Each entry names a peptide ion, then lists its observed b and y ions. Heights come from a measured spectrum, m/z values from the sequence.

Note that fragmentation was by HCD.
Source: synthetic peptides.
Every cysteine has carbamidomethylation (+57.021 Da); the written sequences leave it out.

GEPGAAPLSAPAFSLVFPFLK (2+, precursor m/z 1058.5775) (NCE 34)
147.113	10% [y1]
187.071	13% [b2]
260.197	24% [y2]
284.124	10% [b3]
341.146	4% [b4]
407.265	10% [y3]
412.183	22% [b5]
483.220	37% [b6]
504.318	100% [y4]
633.368	12% [y11²⁺]
651.386	56% [y5]
750.455	15% [y6]
780.389	2% [b9]
817.471	2% [y15²⁺]
851.426	4% [b10]
863.539	8% [y7]
950.571	12% [y8]
965.545	5% [y19²⁺]
1019.516	3% [b12]
1097.639	8% [y9]
1168.677	5% [y10]
1265.729	54% [y11]
1336.766	12% [y12]
1423.798	16% [y13]
1536.882	4% [y14]
1633.935	35% [y15]
1704.972	4% [y16]

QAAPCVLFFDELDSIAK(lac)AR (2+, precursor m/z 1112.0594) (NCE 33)
175.119	33% [y1]
246.156	10% [y2]
271.140	100% [b3]
368.193	9% [b4]
446.272	5% [y3]
517.309	7% [y4]
717.425	38% [y6]
945.536	6% [y8]
1074.579	24% [y9]
1189.606	6% [y10]
1336.674	6% [y11]

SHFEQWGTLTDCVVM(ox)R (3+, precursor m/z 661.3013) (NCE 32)
175.119	100% [y1]
225.098	60% [b2]
251.108	1% [b4²⁺]
322.154	16% [y2]
340.665	5% [y5²⁺]
372.167	8% [b3]
421.223	22% [y3]
436.688	1% [b7²⁺]
487.212	5% [b8²⁺]
501.209	5% [b4]
520.291	16% [y4]
629.268	33% [b5]
795.349	1% [y6]
815.347	11% [b6]
830.875	4% [b14²⁺]
872.369	9% [b7]
973.416	10% [b8]
1086.500	1% [b9]
1110.528	1% [y9]

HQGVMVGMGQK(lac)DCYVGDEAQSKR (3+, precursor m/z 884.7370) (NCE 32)
175.119	35% [y1]
266.125	25% [b2]
323.146	8% [b3]
390.246	4% [y3]
422.215	33% [b4]
445.720	5% [y8²⁺]
449.207	1% [b9²⁺]
495.254	9% [y9²⁺]
513.236	3% [b10²⁺]
518.305	10% [y4]
576.786	3% [y10²⁺]
589.342	7% [y5]
613.294	3% [b11²⁺]
652.324	1% [b6]
718.384	18% [y6]
750.823	19% [b13²⁺]
832.355	3% [b14²⁺]
833.411	13% [y7]
878.402	2% [y14²⁺]
890.433	100% [y8]
906.913	4% [y15²⁺]
910.400	3% [b16²⁺]
989.501	26% [y9]
1067.953	3% [b19²⁺]
1152.564	5% [y10]
1340.609	29% [b12]

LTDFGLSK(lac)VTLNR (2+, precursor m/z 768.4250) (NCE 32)
175.119	100% [y1]
215.139	16% [b2]
289.162	14% [y2]
330.166	39% [b3]
402.246	7% [y3]
477.234	3% [b4]
503.294	34% [y4]
517.282	6% [b9²⁺]
534.256	14% [b5]
602.362	36% [y5]
647.340	14% [b6]
802.478	2% [y6]
889.510	79% [y7]
934.488	2% [b8]
1002.594	27% [y8]
1059.616	46% [y9]
1206.684	11% [y10]
1321.711	18% [y11]
1422.759	6% [y12]

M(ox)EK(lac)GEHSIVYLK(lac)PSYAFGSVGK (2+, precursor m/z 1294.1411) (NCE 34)
147.113	35% [y1]
204.134	25% [y2]
447.256	36% [y5]
594.325	44% [y6]
665.362	37% [y7]
800.324	38% [b6]
1012.510	100% [y10]
1099.509	42% [b9]
1212.626	54% [y11]

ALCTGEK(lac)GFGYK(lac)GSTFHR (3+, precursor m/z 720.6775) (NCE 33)
175.119	50% [y1]
185.128	26% [b2]
312.178	19% [y2]
452.735	15% [y7²⁺]
459.246	14% [y3]
534.267	4% [y8²⁺]
560.294	13% [y4]
562.778	11% [y9²⁺]
636.312	7% [y10²⁺]
647.326	19% [y5]
664.823	8% [y11²⁺]
704.347	100% [y6]
764.881	12% [y12²⁺]
857.913	21% [y14²⁺]
904.464	56% [y7]
908.437	19% [y15²⁺]
1036.477	7% [b9]
1067.527	20% [y8]
1124.548	62% [y9]
1271.617	21% [y10]
1328.638	61% [y11]
1528.754	8% [y12]